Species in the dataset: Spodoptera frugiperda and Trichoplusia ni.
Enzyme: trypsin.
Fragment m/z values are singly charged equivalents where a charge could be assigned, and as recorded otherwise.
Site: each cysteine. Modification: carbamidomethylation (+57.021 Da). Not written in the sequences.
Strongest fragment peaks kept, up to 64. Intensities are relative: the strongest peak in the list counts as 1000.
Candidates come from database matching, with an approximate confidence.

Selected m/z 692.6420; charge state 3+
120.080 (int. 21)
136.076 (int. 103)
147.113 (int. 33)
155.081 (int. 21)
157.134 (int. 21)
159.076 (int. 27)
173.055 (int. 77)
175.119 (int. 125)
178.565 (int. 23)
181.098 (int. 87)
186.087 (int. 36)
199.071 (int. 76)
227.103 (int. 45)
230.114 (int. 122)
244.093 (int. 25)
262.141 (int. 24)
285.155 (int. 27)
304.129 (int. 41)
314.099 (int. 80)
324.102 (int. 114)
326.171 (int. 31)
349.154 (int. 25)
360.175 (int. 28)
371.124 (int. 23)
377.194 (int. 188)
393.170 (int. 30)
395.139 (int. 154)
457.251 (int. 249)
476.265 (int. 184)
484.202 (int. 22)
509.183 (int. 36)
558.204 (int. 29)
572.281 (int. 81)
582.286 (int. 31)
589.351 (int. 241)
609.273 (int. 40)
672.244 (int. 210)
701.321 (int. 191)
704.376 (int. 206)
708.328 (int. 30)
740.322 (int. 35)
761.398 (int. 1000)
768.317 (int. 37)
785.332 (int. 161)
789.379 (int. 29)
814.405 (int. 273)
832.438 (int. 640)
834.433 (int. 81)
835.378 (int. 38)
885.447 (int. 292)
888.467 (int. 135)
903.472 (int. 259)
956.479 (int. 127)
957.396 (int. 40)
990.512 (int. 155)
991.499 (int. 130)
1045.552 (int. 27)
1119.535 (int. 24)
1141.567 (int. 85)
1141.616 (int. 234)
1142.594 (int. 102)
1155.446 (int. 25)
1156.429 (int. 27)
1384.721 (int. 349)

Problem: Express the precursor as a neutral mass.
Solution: (m/z − 1.00728) × 3 = 2074.904 Da.

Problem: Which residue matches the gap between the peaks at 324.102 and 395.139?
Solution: The distance between the peaks is 71.037, which fits the residue mass of alanine (A), 71.037.

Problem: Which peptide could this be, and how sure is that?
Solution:
1. YCAYNIGDESAAGDLVAMR, probability 0.99

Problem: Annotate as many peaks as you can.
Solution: {"y1": 175.119, "y3": 377.194, "y4": 476.265, "y5": 589.351, "y6": 704.376, "y7": 761.398, "y8": 832.438, "y9": 903.472, "y10": 990.512, "y11": 1119.535, "b2": 324.102, "b3": 395.139, "b4": 558.204, "b5": 672.244, "b6": 785.332, "y3-17": 360.175, "y12-17^2": 609.273, "b10-18": 1155.446, "b10-17": 1156.429, "int. SA": 159.076, "int. GD": 173.055, "int. SAA": 230.114, "int. AGD": 244.093, "int. NIG": 285.155, "int. AYN": 349.154, "int. CAYN": 509.183, "imm(Y)": 136.076}